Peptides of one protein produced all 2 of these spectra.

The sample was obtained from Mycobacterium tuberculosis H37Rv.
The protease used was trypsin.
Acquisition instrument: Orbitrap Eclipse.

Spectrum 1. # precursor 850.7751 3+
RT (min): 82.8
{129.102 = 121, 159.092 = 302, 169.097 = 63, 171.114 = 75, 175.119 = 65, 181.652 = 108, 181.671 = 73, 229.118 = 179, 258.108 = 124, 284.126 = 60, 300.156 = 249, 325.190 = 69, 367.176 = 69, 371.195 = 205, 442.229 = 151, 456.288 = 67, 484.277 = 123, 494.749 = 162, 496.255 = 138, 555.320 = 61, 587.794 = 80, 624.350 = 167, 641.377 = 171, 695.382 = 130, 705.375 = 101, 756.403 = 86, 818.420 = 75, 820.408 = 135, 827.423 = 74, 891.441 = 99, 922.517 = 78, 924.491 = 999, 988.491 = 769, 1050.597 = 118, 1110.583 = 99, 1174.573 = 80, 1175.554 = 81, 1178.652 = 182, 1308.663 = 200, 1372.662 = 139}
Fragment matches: y1+ = 175.119; y6+ = 705.375; y7+ = 820.408; y8+ = 891.441; y9+ = 988.491; y9++ = 494.749; y10+ = 1174.573; y10++ = 587.794; y12+ = 1372.662; b2+ = 229.118; b3+ = 300.156; b4+ = 371.195; b5+ = 484.277; b6+ = 555.320; b11+ = 1050.597; b12+ = 1178.652; y6-CH4SO+ = 641.377; y7-CH4SO+ = 756.403; y9-CH4SO+ = 924.491; internal PA = 169.097; internal DAA = 258.108; internal PAD = 284.126; internal PAAQQ = 496.255; immonium W = 159.092
Proposed peptide: LDAALAKPAAQQPTWPADQALAM(ox)R [confident]

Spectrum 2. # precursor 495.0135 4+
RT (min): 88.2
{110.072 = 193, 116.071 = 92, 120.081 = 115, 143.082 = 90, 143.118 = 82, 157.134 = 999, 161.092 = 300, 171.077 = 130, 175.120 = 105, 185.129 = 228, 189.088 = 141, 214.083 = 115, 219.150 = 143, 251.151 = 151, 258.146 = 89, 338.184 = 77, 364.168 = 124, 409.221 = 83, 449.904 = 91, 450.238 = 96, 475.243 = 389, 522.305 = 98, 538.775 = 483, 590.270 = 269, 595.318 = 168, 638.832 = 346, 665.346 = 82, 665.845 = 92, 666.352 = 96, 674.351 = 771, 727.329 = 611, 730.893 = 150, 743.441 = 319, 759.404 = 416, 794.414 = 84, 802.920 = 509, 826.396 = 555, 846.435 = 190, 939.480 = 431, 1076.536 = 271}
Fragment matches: y1+ = 175.120; y3+ = 475.243; y4+ = 590.270; y5+ = 727.329; y5++ = 364.168; y6+ = 826.396; y7+ = 939.480; y8+ = 1076.536; y8++ = 538.775; y9++ = 595.318; y10++ = 638.832; y11++ = 674.351; y11+++ = 449.904; y12++ = 730.893; y13++ = 759.404; y14++ = 802.920; y15++ = 846.435; b2+ = 185.129; y11-H2O++ = 665.346; y14-NH3++ = 794.414; a2+ = 157.134; internal TS-CO = 161.092; internal TS-H2O = 171.077; internal TS = 189.088; internal LH = 251.151; internal SGL = 258.146; internal SLH = 338.184; internal ASLH = 409.221; immonium H = 110.072; y11+++ isotope = 450.238; y11-H2O++ isotope = 665.845; y11-H2O++ 2nd isotope = 666.352
Proposed peptide: ALTSSGLASLHLVHDWNR [confident]

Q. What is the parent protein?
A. Phospho-2-dehydro-3-deoxyheptonate aldolase AroG (aroG, O53512).

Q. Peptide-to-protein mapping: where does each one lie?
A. LDAALAKPAAQQPTWPADQALAMR (26-49), ALTSSGLASLHLVHDWNR (185-202).

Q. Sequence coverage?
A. 42 of 462 amino acid residues (9%).